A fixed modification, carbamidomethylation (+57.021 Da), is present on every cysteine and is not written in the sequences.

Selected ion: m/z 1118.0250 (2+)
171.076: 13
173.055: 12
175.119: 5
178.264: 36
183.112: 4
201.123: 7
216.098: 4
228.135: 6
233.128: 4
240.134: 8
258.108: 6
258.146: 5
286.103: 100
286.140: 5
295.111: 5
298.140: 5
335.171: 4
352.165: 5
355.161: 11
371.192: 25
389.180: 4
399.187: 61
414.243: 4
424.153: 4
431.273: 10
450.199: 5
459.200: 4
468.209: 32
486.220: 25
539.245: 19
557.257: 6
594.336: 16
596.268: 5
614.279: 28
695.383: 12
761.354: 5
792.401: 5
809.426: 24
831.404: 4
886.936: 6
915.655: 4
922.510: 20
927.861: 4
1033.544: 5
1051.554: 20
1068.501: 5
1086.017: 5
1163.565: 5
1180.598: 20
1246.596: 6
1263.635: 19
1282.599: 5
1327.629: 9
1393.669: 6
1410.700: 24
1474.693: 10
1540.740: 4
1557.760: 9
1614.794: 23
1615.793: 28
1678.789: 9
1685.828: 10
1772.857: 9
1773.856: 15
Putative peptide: [Acetyl]-AGDLSAGFFM[Oxidation]EELNTYRQK (prob. 0.99)
Mods: acetylation on the N-terminus and oxidation on M10
Error: +1.8 ppm
Explained intensity: 84%
Neutral mass: 2234.035 Da
Order taken from the database: A1-G2, R17-K19
Assigned peaks:
171.076: 13 b(2)
173.055: 12 int GD
175.119: 5 none
178.264: 36 none
183.112: 4 int LS-H2O
201.123: 7 int LS
216.098: 4 int NT
228.135: 6 int LN
233.128: 4 none
240.134: 8 none
258.108: 6 a(3)
258.146: 5 y(2)-NH3
286.103: 100 b(3)
286.140: 5 int GDL
295.111: 5 int FM[Oxidation]
298.140: 5 none
335.171: 4 none
352.165: 5 int GFF
355.161: 11 none
371.192: 25 a(4)
389.180: 4 none
399.187: 61 b(4)
414.243: 4 y(3)-NH3
424.153: 4 int FM[Oxidation]E
431.273: 10 y(3)
450.199: 5 none
459.200: 4 none
468.209: 32 b(5)-H2O
486.220: 25 b(5)
539.245: 19 b(6)-H2O
557.257: 6 b(6)
594.336: 16 y(4)
596.268: 5 b(7)-H2O
614.279: 28 b(7)
695.383: 12 y(5)
761.354: 5 none
792.401: 5 y(6)-NH3
809.426: 24 y(6)
831.404: 4 none
886.936: 6 none
915.655: 4 none
922.510: 20 y(7)
927.861: 4 none
1033.544: 5 y(8)-H2O
1051.554: 20 y(8)
1068.501: 5 none
1086.017: 5 prec-CH4SO++
1163.565: 5 y(9)-NH3
1180.598: 20 y(9)
1246.596: 6 none
1263.635: 19 y(10)-CH4SO
1282.599: 5 none
1327.629: 9 y(10)
1393.669: 6 none
1410.700: 24 y(11)-CH4SO
1474.693: 10 y(11)
1540.740: 4 none
1557.760: 9 y(12)-CH4SO
1614.794: 23 y(13)-CH4SO
1615.793: 28 y(13)-CH4SO 13C
1678.789: 9 y(13)
1685.828: 10 y(14)-CH4SO
1772.857: 9 y(15)-CH4SO
1773.856: 15 y(15)-CH4SO 13C

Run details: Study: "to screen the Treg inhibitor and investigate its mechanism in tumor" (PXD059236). The sample was obtained from Homo sapiens. Recorded for this sample: strain: HEK293T expressing RUNX1-Clu-Myc; genotype: overexpression of RUNX1-Clu-Myc; treatment: MG132 then Lanatoside C; dose: MG132 5 µM; time: MG132 1 h, then Lanatoside C 6 h. Digest: trypsin. How were the spectra acquired? On Orbitrap Fusion Lumos, using HCD.